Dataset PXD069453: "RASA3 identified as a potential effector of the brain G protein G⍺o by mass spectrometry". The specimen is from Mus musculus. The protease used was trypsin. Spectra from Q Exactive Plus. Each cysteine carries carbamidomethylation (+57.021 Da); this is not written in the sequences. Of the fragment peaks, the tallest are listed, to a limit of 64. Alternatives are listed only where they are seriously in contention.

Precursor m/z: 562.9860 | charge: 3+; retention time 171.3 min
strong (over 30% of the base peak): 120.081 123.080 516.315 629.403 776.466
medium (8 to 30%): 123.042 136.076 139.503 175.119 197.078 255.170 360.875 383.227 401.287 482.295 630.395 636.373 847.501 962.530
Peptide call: (ac)-IVQVTAADAFLDLIR
How sure: highly likely, 85%
Lower-ranked matches: another sequence or form (less likely, 15%)
PTMs: acetylation on the N-terminus | Elemental formula: C77H127N19O23 | Calculated monoisotopic mass: 1685.9352 Da | Error: +0.6 ppm | Bond coverage: 10 of 14 | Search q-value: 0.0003 | Source protein: Excitatory amino acid transporter 1 (Slc1a3, P56564) | Precursor neutral mass: 1685.936 Da | Residues whose order the peaks leave open: I1-V2, T5-A7
Marked peaks:
y1+	175.119
y3+	401.287
y4+	516.315
y5+	629.403
y6+	776.466
y7+	847.501
y8+	962.530
b2+	255.170
b3+	383.227
b4+	482.295
b6-H2O+	636.373
imm F	120.081